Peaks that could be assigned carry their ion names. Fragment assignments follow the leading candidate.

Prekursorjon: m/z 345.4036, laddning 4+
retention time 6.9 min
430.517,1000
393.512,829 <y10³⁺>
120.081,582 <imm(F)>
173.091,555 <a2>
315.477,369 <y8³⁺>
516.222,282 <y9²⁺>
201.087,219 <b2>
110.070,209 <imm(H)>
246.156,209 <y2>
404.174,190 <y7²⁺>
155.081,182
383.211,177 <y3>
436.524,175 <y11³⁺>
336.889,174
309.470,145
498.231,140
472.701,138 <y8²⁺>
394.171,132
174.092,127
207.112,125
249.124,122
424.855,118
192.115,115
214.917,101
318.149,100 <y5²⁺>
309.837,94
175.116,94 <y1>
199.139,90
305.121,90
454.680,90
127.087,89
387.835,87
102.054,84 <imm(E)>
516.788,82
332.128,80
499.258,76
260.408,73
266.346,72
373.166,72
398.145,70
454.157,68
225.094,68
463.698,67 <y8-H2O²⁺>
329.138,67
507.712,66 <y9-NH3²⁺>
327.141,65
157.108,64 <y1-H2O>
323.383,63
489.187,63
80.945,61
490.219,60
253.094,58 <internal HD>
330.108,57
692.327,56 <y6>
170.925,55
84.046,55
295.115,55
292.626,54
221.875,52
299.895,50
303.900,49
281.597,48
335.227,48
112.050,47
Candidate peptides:
1. AEFSHDGHDHAR (confidence 99%)
Modified residues: none | Elemental formula: C57H79N21O20 | Theoretical neutral mass: 1377.5810 Da | Mass error: +3.1 ppm | Bonds covered: 10 of 11 | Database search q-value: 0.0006 | Organism: Haloferax mediterranei | Stretches of unproven order: H8-D9

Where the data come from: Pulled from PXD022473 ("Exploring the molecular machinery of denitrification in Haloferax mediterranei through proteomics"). Species of origin: Haloferax mediterranei ATCC 33500. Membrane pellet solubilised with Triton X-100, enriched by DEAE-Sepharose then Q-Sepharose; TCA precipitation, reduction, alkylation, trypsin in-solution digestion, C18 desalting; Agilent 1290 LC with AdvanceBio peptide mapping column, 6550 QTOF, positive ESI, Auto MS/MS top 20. Digestion enzyme: trypsin. Spectra were acquired by CID fragmentation.